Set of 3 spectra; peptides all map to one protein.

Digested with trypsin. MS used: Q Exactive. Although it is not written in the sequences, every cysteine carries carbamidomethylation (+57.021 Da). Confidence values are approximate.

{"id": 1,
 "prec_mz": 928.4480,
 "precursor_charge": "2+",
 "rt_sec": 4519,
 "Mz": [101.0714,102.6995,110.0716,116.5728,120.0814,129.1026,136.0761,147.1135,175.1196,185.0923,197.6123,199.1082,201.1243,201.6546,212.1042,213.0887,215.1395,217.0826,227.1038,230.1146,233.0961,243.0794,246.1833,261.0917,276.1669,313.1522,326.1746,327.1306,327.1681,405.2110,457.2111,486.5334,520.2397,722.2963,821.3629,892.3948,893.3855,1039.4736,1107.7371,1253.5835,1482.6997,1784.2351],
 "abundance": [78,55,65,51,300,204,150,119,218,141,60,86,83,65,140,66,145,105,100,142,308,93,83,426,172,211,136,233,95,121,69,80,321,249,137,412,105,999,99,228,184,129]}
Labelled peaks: [(175.1196, "y1"), (276.1669, "y2"), (405.2110, "y3"), (520.2397, "y4"), (722.2963, "y6"), (821.3629, "y7"), (892.3948, "y8"), (1039.4736, "y9"), (1253.5835, "y11"), (1482.6997, "y13"), (261.0917, "b2"), (243.0794, "b2-H2O"), (457.2111, "b4-H2O"), (233.0961, "a2"), (212.1042, "internal TQ-H2O"), (215.1395, "internal IT"), (230.1146, "internal TQ"), (101.0714, "Imm-Q"), (120.0814, "Imm-F")]
Possible peptides:
#1 EMITQTIFAVSDDETR (prob. 99%)

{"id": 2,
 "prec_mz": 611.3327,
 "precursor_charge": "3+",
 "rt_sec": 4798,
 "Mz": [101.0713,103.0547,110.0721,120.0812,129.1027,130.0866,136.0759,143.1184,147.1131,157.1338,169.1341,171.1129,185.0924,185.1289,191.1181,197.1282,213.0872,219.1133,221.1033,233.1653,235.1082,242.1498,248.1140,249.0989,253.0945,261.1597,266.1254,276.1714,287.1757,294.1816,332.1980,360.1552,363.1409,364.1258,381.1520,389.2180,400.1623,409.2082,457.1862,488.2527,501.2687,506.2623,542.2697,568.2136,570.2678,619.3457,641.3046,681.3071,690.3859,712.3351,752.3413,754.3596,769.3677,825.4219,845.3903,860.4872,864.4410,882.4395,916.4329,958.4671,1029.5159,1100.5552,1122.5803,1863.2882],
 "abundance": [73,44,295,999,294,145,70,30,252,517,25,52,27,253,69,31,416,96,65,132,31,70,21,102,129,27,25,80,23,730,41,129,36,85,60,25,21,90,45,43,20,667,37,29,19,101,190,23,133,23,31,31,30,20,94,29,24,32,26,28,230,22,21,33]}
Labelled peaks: [(147.1131, "y1"), (294.1816, "y2"), (409.2082, "y3"), (506.2623, "y4"), (619.3457, "y5"), (690.3859, "y6"), (860.4872, "y8"), (1122.5803, "y10"), (185.1289, "b2"), (332.1980, "b3"), (825.4219, "b7"), (1029.5159, "b9"), (129.1027, "y1-H2O"), (130.0866, "y1-NH3"), (276.1714, "y2-H2O"), (488.2527, "y4-H2O"), (157.1338, "a2"), (143.1184, "internal GI-CO"), (171.1129, "internal GI"), (185.0924, "internal PD-CO"), (191.1181, "internal AF-CO"), (213.0872, "internal PD"), (219.1133, "internal AF"), (233.1653, "internal FI-CO"), (242.1498, "internal IQ"), (253.0945, "internal HD"), (261.1597, "internal FI"), (266.1254, "internal QH"), (360.1552, "internal PDF"), (381.1520, "internal QHD"), (389.2180, "internal FIQ"), (400.1623, "internal HDF"), (457.1862, "internal HDFG"), (101.0713, "Imm-Q"), (110.0721, "Imm-H"), (120.0812, "Imm-F")]
Possible peptides:
#1 LAFIQHDFGIALPDFK (prob. 99%)

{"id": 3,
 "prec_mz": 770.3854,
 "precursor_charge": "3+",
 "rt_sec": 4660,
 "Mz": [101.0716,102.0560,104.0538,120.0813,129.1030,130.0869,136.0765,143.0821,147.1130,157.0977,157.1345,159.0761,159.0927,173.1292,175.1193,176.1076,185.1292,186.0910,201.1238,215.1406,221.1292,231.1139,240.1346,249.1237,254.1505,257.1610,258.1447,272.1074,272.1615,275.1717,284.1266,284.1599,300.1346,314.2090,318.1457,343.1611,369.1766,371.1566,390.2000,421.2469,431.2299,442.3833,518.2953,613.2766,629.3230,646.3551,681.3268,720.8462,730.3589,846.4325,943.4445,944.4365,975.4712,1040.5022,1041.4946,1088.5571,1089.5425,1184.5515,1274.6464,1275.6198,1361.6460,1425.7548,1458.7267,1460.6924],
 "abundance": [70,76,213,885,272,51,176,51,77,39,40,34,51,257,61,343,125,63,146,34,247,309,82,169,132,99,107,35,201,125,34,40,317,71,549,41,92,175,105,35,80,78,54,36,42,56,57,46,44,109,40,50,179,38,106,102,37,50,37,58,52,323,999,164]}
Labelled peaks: [(147.1130, "y1"), (275.1717, "y2"), (390.2000, "y3"), (518.2953, "y4"), (646.3551, "y5"), (846.4325, "y7"), (975.4712, "y8"), (1088.5571, "y9"), (1274.6464, "y11"), (1361.6460, "y12"), (681.3268, "y12++"), (1458.7267, "y13"), (249.1237, "b2"), (129.1030, "y1-H2O"), (130.0869, "y1-NH3"), (257.1610, "y2-H2O"), (258.1447, "y2-NH3"), (629.3230, "y5-NH3"), (720.8462, "y13-H2O++"), (231.1139, "b2-H2O"), (318.1457, "b3-H2O"), (431.2299, "b4-H2O"), (221.1292, "a2"), (157.1345, "internal IA-CO"), (159.0761, "internal AS"), (173.1292, "internal SI-CO"), (185.1292, "internal IA"), (201.1238, "internal SI"), (254.1505, "internal IAS-H2O"), (272.1615, "internal IAS"), (314.2090, "internal SII"), (371.1566, "internal PSGE"), (101.0716, "Imm-Q"), (102.0560, "Imm-E"), (104.0538, "Imm-M"), (120.0813, "Imm-F")]
Possible peptides:
#1 FTSIIASMPSGEIEAEQKDQK (prob. 99%)

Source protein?
Beta sliding clamp (HMPREF9195_00790, A0AA87TFA2, Treponema medium).

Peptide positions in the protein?
FTSIIASMPSGEIEAEQKDQK (74-94), EMITQTIFAVSDDETR (137-152), LAFIQHDFGIALPDFK (177-192).

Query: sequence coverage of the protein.
They cover 14% of the protein, 53 of its 367 residues.